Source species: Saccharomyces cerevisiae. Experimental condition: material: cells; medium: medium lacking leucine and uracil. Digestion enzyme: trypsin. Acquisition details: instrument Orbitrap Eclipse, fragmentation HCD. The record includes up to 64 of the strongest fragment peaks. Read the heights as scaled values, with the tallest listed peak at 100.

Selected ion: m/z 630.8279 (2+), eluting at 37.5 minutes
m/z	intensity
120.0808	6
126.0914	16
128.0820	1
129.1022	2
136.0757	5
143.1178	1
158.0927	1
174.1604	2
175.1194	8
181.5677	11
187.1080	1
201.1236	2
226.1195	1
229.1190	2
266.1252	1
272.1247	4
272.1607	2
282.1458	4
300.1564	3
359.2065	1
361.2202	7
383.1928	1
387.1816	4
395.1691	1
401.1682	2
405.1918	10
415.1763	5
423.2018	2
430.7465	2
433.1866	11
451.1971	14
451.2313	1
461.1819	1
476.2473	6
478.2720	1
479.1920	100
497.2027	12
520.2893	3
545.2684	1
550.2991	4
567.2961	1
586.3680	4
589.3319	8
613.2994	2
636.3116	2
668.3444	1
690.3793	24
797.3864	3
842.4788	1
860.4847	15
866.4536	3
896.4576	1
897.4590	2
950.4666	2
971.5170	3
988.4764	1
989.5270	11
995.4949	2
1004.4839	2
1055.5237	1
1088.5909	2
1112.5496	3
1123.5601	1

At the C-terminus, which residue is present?
Residue: arginine (R).

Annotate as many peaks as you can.
  175.1194 y1
  361.2202 y3
  476.2473 y4
  589.3319 y5
  690.3793 y6
  860.4847 y7
  430.7465 y7 2+
  989.5270 y8
  1088.5909 y9
  272.1247 b3
  401.1682 b4
  158.0927 y1-NH3
  842.4788 y7-H2O
  971.5170 y8-H2O
  126.0914 imm K(ac)-NH3
  143.1178 imm K(ac)

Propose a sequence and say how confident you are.
GDVEK(+42.01)TIDSVR [99%]